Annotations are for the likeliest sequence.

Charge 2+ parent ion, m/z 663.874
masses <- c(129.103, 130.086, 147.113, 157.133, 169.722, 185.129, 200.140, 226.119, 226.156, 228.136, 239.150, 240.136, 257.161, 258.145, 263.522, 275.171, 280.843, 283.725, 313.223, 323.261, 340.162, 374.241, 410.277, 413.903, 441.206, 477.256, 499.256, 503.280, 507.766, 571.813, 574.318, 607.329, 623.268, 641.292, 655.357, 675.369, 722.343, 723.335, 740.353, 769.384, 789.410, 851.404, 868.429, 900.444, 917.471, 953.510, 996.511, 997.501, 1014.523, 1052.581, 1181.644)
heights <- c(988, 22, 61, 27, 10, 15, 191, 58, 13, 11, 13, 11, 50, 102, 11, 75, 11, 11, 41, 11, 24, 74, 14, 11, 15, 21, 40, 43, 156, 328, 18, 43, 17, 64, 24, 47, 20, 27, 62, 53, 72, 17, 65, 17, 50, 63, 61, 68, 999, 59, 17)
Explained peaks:
147.113  y(1) +K
275.171  y(2) +Q
374.241  y(3) +V
503.280  y(4) +E
574.318  y(5) +A
675.369  y(6) +T
789.410  y(7) +N
917.471  y(8) +Q
1014.523  y(9) +P
507.766  y(9)^2+
571.813  y(10)^2+ +K
607.329  y(11)^2+ +A
185.129  b(2) +LA
313.223  b(3) +K
410.277  b(4) +P
953.510  b(9)
477.256  b(9)^2+
1052.581  b(10) +V
129.103  y(1)-H2O
130.086  y(1)-NH3
257.161  y(2)-H2O
258.145  y(2)-NH3
900.444  y(8)-NH3
996.511  y(9)-H2O
997.501  y(9)-NH3
499.256  y(9)-NH3^2+
157.133  a(2)
655.357  parent-NH3^2+
200.140  int. AK
226.119  int. PQ
226.156  int. KP
228.136  int. VQ
340.162  int. PQN
641.292  int. PQNTAE
Interpretation: LAKPQNTAEVQK (99%)
Calculated mass: 1325.7303 Da | Bonds covered: 11 of 11 | Protein: Poliovirus receptor (PVR, P15151) | Location: 142-153 | Species: Homo sapiens | Neutral mass: 1325.733 Da | Order not fixed by the main ion series: none

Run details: Organism(s): Homo sapiens. The spectra were recorded with HCD fragmentation.